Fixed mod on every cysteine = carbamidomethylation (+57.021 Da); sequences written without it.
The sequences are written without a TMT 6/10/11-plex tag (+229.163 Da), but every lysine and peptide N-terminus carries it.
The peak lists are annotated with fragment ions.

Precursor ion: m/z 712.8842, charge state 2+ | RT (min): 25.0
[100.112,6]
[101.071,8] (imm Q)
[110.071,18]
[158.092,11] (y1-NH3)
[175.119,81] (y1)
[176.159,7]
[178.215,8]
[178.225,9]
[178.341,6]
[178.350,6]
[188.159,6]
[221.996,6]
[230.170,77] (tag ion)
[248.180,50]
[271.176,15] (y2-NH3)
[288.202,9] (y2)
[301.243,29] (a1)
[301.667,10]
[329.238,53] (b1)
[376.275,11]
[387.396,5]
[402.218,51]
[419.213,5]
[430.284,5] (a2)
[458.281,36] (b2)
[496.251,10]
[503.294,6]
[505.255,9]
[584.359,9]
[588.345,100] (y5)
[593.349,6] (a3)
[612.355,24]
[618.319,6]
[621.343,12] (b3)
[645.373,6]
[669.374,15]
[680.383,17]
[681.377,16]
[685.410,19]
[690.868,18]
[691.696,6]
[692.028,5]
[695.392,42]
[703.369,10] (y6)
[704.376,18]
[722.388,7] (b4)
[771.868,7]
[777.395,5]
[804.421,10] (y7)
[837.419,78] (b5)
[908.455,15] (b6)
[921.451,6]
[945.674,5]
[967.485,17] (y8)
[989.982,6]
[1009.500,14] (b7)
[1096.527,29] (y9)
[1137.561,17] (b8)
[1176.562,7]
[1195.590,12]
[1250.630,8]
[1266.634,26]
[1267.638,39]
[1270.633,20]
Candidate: VEYTDATQLR
How sure: 99%
Alternatives: n/a
Precursor mass error: +2.0 ppm | Share of listed intensity explained: 53% | Bond coverage: 9 of 9 | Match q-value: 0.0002 | Order taken from the database: none

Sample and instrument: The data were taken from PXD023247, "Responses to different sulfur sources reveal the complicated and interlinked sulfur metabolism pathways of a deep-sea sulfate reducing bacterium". The sample was prepared from Oceanidesulfovibrio marinus. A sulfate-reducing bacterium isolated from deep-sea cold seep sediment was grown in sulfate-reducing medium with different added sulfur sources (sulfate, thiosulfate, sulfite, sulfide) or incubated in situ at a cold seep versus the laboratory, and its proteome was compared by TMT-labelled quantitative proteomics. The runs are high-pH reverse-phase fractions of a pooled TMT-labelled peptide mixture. Conditions of this sample: run type: fraction series; strain: CS1; material: cells. Digestion protease: trypsin. Spectra were recorded on Q Exactive Plus using HCD fragmentation.